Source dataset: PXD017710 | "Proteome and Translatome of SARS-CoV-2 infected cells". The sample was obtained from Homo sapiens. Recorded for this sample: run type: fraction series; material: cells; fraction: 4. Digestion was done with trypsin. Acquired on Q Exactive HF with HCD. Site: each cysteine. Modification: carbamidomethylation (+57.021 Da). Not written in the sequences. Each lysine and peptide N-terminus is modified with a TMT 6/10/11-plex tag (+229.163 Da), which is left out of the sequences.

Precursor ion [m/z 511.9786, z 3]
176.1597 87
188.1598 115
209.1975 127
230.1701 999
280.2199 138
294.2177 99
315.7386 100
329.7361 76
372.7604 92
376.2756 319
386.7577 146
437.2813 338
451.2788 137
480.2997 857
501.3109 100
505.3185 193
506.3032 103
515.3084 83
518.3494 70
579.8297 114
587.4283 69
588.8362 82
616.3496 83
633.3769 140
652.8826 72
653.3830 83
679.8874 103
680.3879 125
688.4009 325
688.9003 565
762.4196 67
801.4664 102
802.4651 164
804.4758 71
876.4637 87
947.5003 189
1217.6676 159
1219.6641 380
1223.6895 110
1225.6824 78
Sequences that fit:
1) KANEQEK	0.99
PTMs: only the fixed ones; Calculated mass: 1532.9131 Da; Share of listed intensity explained: 40%; Protein match: Villin-1 (VIL1, P09327); Protein positions: 302-308; Precursor neutral mass: 1532.914 Da
Identified fragments: 376.2756 y(1) +K, 505.3185 y(2) +E, 633.3769 y(3) +Q, 762.4196 y(4) +E, 876.4637 y(5) +N, 947.5003 y(6) +A, 587.4283 b(1) +K, 294.2177 b(1)^2, 329.7361 b(2)^2 +A, 386.7577 b(3)^2 +N, 451.2788 b(4)^2 +E, 515.3084 b(5)^2 +Q, 579.8297 b(6)^2 +E, 616.3496 y(3)-17, 506.3032 precursor-17^3, 230.1701 cleaved tag